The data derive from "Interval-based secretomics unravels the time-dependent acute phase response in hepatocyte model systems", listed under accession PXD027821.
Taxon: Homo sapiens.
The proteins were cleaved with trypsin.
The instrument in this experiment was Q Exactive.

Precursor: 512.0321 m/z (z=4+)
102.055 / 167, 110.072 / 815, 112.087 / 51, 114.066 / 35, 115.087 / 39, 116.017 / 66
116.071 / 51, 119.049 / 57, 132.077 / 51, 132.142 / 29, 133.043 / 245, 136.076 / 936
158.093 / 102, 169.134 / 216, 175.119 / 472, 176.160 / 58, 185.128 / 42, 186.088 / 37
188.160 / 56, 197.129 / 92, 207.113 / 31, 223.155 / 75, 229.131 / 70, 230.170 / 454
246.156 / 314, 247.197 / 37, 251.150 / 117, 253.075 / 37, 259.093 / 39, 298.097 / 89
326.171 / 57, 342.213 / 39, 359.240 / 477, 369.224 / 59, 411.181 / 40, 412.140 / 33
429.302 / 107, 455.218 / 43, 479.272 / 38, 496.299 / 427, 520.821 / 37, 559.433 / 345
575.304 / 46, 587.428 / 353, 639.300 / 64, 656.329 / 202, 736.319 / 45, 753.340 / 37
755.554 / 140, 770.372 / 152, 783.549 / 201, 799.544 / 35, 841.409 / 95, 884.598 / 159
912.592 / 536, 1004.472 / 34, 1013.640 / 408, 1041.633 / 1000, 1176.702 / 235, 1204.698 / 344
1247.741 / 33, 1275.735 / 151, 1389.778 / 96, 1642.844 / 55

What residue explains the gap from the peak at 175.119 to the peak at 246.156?
For a gap of 71.037, the match is alanine (A), with residue mass 71.037.

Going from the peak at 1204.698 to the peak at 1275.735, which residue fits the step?
The interval measures 71.037 and matches alanine (A), residue mass 71.037.

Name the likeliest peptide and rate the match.
[TMT6plex]-K[TMT6plex]PVEEYANC[Carbamidomethyl]HLAR
Estimated probability: 0.99

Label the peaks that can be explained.
imm E 102.055 | imm H 110.072 | imm R-NH3 112.087 | imm C(cam) 133.043 | imm Y 136.076 | y1-NH3 158.093 | int. PV-CO 169.134 | y1 175.119 | int. LA 185.128 | int. AN 186.088 | int. PV 197.129 | int. HL-CO 223.155 | y2-NH3 229.131 | intact tag 230.170 | y2 246.156 | int. HL 251.150 | int. EE 259.093 | int. C[Carbamidomethyl]H 298.097 | int. PVE 326.171 | y3-NH3 342.213 | y3 359.240 | int. C[Carbamidomethyl]HL 411.181 | int. NC[Carbamidomethyl]H 412.140 | y4-NH3 479.272 | y4 496.299 | a1 559.433 | b1 587.428 | y5-NH3 639.300 | y5 656.329 | y6-NH3 753.340 | a3 755.554 | y6 770.372 | b3 783.549 | y7 841.409 | a4 884.598 | b4 912.592 | y8 1004.472 | a5 1013.640 | b5 1041.633 | a6 1176.702 | b6 1204.698 | a7 1247.741 | b7 1275.735 | b8 1389.778

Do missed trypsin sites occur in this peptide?
No, none.